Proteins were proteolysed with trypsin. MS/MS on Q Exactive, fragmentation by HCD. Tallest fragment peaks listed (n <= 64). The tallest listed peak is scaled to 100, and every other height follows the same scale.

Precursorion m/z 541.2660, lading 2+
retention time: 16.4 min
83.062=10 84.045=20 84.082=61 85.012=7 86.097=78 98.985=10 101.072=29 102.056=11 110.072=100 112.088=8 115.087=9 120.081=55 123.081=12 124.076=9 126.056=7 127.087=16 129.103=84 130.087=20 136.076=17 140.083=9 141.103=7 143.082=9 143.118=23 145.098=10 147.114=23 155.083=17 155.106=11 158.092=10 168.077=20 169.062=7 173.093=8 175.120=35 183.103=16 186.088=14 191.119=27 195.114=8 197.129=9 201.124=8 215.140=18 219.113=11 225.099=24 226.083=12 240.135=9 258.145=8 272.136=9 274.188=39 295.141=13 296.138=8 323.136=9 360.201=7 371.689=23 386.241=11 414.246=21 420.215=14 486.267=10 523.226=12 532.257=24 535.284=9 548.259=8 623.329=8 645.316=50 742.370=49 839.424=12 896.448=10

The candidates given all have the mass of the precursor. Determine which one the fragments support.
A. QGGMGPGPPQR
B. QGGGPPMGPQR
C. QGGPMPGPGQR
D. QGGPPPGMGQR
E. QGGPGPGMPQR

Best fit: D
b and y ions matched in the spectrum: 5 for A, 5 for B, 8 for C, 10 for D and 7 for E.

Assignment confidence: high, 99%
Ion assignments: 84.045 is Q-NH3 immonium | 101.072 is a_1+ | 112.088 is R-NH3 immonium | 158.092 is a_2+ | 168.077 is b_2-H2O+ | 169.062 is b_2-NH3+ | 175.120 is y_1+ | 186.088 is b_2+ | 225.099 is b_3-H2O+ | 226.083 is b_3-NH3+ | 323.136 is b_4-NH3+ | 360.201 is y_3+ | 371.689 is y_7++ | 420.215 is y_8++ | 532.257 is p-H2O++ | 548.259 is y_5+ | 645.316 is y_6+ | 742.370 is y_7+ | 839.424 is y_8+ | 896.448 is y_9+